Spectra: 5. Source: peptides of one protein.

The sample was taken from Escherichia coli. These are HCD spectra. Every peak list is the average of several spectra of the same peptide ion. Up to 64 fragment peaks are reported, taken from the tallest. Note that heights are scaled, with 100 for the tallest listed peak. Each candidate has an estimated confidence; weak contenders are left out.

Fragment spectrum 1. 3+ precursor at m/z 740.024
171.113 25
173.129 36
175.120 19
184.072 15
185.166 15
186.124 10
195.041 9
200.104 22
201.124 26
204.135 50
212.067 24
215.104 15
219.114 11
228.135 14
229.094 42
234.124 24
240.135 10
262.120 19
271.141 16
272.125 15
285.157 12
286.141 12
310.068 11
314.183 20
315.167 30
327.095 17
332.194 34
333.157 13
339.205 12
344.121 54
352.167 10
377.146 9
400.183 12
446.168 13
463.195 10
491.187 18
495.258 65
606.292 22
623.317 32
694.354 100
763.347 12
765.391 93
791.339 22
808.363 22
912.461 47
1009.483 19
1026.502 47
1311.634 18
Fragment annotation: 171.113 internal-GL; 186.124 y2-18; 200.104 internal-AQ; 204.135 y2; 212.067 b2-17; 215.104 internal-VD; 219.114 internal-FA; 228.135 internal-LN; 229.094 b2; 234.124 internal-NF-28; 262.120 internal-NF; 271.141 internal-AAQ; 272.125 internal-VDG; 285.157 internal-GLN; 286.141 internal-DGL; 314.183 y3-18; 315.167 y3-17; 327.095 b3-17; 332.194 y3; 333.157 internal-NFA; 344.121 b3; 352.167 internal-FFG; 377.146 internal-NDF; 400.183 internal-DGLN; 463.195 a4; 491.187 b4; 495.258 y4; 606.292 y5-17; 623.317 y5; 694.354 y6; 765.391 y7; 791.339 b7-17; 808.363 b7; 912.461 y8; 1009.483 y9-17; 1026.502 y9; 1311.634 y12
Proposed peptides:
1) NNDFFGLVDGLNFAAQYQGK, confident, 99%

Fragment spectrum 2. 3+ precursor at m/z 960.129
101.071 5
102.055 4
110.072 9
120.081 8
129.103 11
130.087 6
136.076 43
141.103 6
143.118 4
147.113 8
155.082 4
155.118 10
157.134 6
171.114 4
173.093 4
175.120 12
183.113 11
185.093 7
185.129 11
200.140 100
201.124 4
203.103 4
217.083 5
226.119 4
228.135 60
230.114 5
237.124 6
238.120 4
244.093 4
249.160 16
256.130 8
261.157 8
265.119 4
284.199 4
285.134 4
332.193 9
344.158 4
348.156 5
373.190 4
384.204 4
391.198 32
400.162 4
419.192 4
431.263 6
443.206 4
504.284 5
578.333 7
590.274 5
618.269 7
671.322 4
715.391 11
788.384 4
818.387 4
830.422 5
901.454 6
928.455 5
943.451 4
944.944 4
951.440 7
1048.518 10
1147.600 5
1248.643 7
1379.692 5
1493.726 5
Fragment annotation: 101.071 imm Q; 102.055 imm E; 110.072 imm H; 120.081 imm F; 129.103 y1-18; 130.087 y1-17; 136.076 imm Y; 143.118 internal-VA-28; 147.113 y1; 155.082 internal-AT-18; 157.134 internal-LA-28; 171.114 internal-VA; 173.093 internal-AT; 183.113 internal-TV-18; 185.093 internal-TT-18; 185.129 internal-LA; 200.140 a2; 201.124 internal-TV; 203.103 internal-TT; 217.083 internal-SE; 228.135 b2; 230.114 internal-TQ; 237.124 internal-TY-28; 261.157 y2; 265.119 internal-TY; 285.134 internal-HF; 332.193 y3; 344.158 internal-TQN; 373.190 b3-18; 384.204 internal-HFV; 391.198 b3; 400.162 internal-DHF; 431.263 y4; 504.284 b4; 578.333 y5; 715.391 y6; 830.422 y7; 901.454 y8; 1048.518 y9; 1147.600 y10; 1248.643 y11; 1379.692 y12; 1493.726 y13
Proposed peptides:
1) NIYLATTYSETQNMTVFADHFVANK, confident, 99%

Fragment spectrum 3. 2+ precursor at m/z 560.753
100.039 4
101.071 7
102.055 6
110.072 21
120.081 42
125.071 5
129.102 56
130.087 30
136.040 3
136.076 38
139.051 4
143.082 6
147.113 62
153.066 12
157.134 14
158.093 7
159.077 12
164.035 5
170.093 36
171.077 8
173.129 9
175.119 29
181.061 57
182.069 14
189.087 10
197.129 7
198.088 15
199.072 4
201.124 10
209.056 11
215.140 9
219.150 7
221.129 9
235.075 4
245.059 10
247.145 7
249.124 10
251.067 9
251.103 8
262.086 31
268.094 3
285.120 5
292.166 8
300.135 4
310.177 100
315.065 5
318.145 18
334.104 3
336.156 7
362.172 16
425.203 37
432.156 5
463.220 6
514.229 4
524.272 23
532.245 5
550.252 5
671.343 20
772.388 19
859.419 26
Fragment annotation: 120.081 imm F; 129.102 y1-18; 130.087 y1-17; 136.076 imm Y; 147.113 y1; 171.077 internal-ST-18; 189.087 internal-ST; 198.088 b2-64; 219.150 internal-FV-28; 221.129 internal-TF-28; 235.075 internal-M(ox)S; 245.059 b2-17; 247.145 internal-FV; 249.124 internal-TF; 262.086 b2; 285.120 b3-64; 292.166 y2-18; 310.177 y2; 318.145 internal-STF-18; 336.156 internal-STF; 362.172 internal-FVD; 425.203 y3; 432.156 b4-18; 463.220 internal-TFVD; 524.272 y4; 671.343 y5; 772.388 y6; 859.419 y7
Proposed peptides:
1) NM(ox)STFVDYK, confident, 99%

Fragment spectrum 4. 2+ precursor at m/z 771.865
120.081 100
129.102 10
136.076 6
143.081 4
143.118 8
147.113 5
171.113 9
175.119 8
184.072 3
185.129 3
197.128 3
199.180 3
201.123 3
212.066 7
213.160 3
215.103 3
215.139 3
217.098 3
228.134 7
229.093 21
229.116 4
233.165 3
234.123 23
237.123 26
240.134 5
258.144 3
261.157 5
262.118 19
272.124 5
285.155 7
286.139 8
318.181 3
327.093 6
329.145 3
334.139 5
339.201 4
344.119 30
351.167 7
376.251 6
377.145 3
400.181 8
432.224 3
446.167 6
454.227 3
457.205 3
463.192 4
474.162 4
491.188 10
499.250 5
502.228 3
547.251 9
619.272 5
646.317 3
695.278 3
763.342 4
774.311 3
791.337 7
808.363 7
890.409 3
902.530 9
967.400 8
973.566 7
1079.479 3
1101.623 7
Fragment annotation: 120.081 imm F; 143.118 internal-GL-28; 171.113 internal-GL; 212.066 b2-17; 213.160 internal-LV; 215.103 internal-VD; 228.134 internal-LN; 229.093 b2; 234.123 internal-NF-28; 237.123 y2; 262.118 internal-NF; 272.124 internal-VDG; 285.155 internal-GLN; 286.139 internal-DGL; 318.181 internal-FGL; 327.093 b3-17; 334.139 y3-17; 344.119 b3; 351.167 y3; 377.145 internal-NDF; 400.181 internal-DGLN; 432.224 internal-GLNF; 463.192 a4; 474.162 b4-17; 491.188 b4; 619.272 y6-17; 695.278 b6; 791.337 b7-17; 808.363 b7; 890.409 b8-17; 1079.479 b10
Proposed peptides:
1) NNDFFGLVDGLNFA, confident, 99%

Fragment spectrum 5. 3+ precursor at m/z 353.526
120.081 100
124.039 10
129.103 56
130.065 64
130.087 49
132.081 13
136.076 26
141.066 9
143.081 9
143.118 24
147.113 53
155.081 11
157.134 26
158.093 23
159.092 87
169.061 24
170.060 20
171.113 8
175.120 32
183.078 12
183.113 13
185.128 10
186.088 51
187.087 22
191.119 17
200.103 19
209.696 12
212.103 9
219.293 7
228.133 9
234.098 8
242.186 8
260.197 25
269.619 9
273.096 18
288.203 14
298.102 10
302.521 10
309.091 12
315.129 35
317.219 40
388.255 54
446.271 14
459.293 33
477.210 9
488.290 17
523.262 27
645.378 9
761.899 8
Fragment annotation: 129.103 y1-18; 130.087 y1-17; 143.081 internal-AA; 143.118 internal-GL-28; 147.113 y1; 158.093 a2; 159.092 imm W; 169.061 b2-17; 171.113 internal-GL; 186.088 b2; 200.103 internal-AAG; 242.186 y2-18; 260.197 y2; 298.102 b3-17; 315.129 b3; 317.219 y3; 388.255 y4; 459.293 y5; 645.378 y6
Proposed peptides:
1) NAEVWAAGLK, confident, 99%

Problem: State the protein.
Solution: Putative outer membrane porin protein NmpC (nmpC, P21420).

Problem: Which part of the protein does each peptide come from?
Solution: NNDFFGLVDGLNFA (159-172), NNDFFGLVDGLNFAAQYQGK (159-178), NAEVWAAGLK (237-246), NIYLATTYSETQNMTVFADHFVANK (251-275), NMSTFVDYK (328-336).

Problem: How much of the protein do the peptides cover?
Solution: They account for 64 of the protein's 365 residues (18%).